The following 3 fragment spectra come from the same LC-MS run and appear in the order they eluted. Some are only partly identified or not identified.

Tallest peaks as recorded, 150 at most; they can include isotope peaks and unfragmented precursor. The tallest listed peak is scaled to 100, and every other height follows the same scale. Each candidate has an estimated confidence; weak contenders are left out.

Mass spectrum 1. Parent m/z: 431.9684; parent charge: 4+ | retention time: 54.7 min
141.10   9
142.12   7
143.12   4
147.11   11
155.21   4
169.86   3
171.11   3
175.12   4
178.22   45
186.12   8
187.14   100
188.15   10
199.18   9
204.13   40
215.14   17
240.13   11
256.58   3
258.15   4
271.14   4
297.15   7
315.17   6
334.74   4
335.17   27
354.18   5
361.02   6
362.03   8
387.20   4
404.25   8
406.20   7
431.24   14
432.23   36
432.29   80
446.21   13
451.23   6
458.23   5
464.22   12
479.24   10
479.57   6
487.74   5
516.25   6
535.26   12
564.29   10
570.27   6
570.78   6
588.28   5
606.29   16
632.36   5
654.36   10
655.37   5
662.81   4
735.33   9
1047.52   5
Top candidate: TIEK(gg)FEKEAAEMGK (80%) or TIEKFEK(gg)EAAEMGK (15%)
The doubt is over which residue is modified.
Fragment annotation for the leading candidate: 147.11 (y1); 204.13 (y2); 335.17 (y3); 464.22 (y4); 535.26 (y5); 606.29 (y6); 735.33 (y7); 570.27 (y10^2+); 215.14 (b2); 186.12 (y2-18); 446.21 (y4-18); 588.28 (y6-18); 487.74 (y9-18^2+); 187.14 (a2); 240.13 (internal EK-18); 258.15 (internal EK); 458.23 (internal EKEA); 188.15 (a2 isotope); 570.78 (y10^2+ isotope)

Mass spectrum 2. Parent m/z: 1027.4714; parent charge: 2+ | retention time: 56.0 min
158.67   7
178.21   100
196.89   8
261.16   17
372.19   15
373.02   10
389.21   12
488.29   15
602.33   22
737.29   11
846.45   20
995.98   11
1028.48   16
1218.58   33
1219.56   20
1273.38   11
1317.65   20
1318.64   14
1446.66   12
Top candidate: MSM(ox)K(gg)EVDEQMLNVQNK (60%) or M(ox)SMK(gg)EVDEQMLNVQNK (40%)
The doubt is over which residue is modified.
Fragment annotation for the leading candidate: 261.16 (y2); 389.21 (y3); 488.29 (y4); 602.33 (y5); 846.45 (y7); 1218.58 (y10); 1317.65 (y11); 1446.66 (y12); 737.29 (b5); 372.19 (y3-17); 1318.64 (y11 isotope)

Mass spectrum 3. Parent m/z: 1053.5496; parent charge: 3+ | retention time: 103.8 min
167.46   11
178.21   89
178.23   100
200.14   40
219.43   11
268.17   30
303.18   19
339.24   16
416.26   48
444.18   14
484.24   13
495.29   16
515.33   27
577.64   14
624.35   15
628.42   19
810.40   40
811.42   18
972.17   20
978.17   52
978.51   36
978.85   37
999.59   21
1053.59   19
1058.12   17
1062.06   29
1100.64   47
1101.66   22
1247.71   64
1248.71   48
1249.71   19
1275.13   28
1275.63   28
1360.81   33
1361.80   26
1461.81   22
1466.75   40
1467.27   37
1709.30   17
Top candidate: NLPGLVQEGEPFSEEATLFTK(gg)ELVLQR (90%)
Monoisotopic mass: 3157.6295 Da
Cleavages seen: 9 of 26
From protein: Staphylococcal nuclease domain-containing protein 1 (SND1, Q7KZF4)
Fragment annotation: 303.18 (y2); 416.26 (y3); 515.33 (y4); 628.42 (y5); 999.59 (y7); 1100.64 (y8); 1247.71 (y9); 624.35 (y9^2+); 1360.81 (y10); 495.29 (b5); 200.14 (a2); 268.17 (internal LPG); 1248.71 (y9 isotope); 1249.71 (y9 2nd isotope)

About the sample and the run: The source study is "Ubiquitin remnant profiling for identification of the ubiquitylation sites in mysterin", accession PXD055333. Sample organism: Homo sapiens. HEK293T lysates trypsin-digested; K-ε-GG ubiquitin remnant peptides enriched (PTMScan kit); EASY-nLC 1200 C18 120-min gradient; Orbitrap Fusion Lumos DDA, HCD 30%. The sample: strain: HEK293T; material: cells; genotype: mysterin RING finger mutant (H4014N) overexpression; extract: K-ε-GG ubiquitin remnant peptide enrichment. enzyme=trypsin. How were the spectra acquired? On Orbitrap Fusion Lumos, using HCD.